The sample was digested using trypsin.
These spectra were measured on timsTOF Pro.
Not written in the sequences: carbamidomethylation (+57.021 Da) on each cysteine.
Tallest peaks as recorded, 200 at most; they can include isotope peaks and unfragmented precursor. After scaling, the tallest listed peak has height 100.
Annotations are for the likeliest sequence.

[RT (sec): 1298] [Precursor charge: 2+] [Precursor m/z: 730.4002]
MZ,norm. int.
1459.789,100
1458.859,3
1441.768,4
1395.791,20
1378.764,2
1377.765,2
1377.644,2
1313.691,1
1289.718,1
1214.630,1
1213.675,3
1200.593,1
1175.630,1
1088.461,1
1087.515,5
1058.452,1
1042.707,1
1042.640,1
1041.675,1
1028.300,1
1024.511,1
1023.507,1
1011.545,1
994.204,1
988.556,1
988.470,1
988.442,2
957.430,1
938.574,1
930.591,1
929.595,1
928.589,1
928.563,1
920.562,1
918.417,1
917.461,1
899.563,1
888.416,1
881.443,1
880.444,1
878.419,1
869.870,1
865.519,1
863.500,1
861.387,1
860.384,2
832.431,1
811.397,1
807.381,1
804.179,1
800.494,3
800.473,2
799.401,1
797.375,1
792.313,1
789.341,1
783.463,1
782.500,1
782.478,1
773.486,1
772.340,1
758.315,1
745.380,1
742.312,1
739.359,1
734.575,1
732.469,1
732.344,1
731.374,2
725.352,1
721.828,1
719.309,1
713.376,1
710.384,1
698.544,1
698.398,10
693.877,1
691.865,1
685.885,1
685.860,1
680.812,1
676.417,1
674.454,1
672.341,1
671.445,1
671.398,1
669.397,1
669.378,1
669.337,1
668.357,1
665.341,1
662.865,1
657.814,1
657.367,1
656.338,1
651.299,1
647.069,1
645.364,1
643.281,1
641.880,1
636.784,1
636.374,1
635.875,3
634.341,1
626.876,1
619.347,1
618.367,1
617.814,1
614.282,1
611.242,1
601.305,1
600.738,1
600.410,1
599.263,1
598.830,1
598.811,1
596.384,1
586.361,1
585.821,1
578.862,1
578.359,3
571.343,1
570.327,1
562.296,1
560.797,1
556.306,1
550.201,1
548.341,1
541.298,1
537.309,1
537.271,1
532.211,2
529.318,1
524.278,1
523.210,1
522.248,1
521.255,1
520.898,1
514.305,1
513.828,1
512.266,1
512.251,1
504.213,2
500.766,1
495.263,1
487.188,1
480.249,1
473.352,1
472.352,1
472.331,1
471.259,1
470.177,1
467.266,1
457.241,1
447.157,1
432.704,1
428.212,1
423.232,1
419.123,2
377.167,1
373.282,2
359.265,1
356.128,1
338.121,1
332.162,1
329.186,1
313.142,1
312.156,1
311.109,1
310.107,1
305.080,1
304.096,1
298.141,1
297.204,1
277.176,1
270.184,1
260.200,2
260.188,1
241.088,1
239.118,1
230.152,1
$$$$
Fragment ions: y2 260.200, y3 373.282, y4 472.352, y5 600.410, y6 671.445, y7 800.494, y8 928.589, y9 1041.675, y10²⁺ 578.359, y11²⁺ 635.875, b2 305.080, b3 419.123, b4 532.211, b6 789.341, b7 860.384, b8 988.442, b9 1087.515, b10 1200.593, b11 1313.691, y7-H2O 782.478, y7-NH3 783.463, y11-H2O²⁺ 626.876, b5-NH3 643.281, b6-CH4SO 725.352, a4 504.213, parent-CH4SO²⁺ 698.398, parent 1459.789, y10²⁺+i 578.862, y11²⁺+i 636.374, b7+i 861.387, y8+i 929.595, y8+2i 930.591
Possible identities:
* (+42.01)-M(+15.99)DNIKEAQVILK, 99%
PTMs: acetylation on the N-terminus and oxidation on M1 | Formula: C63H110N16O21S | Calculated mass: 1458.7752 Da | Precursor error: +7.3 ppm | Share of listed intensity explained: 60% | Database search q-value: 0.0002 | Taxon: Plasmodium berghei | Order not fixed by the main ion series: none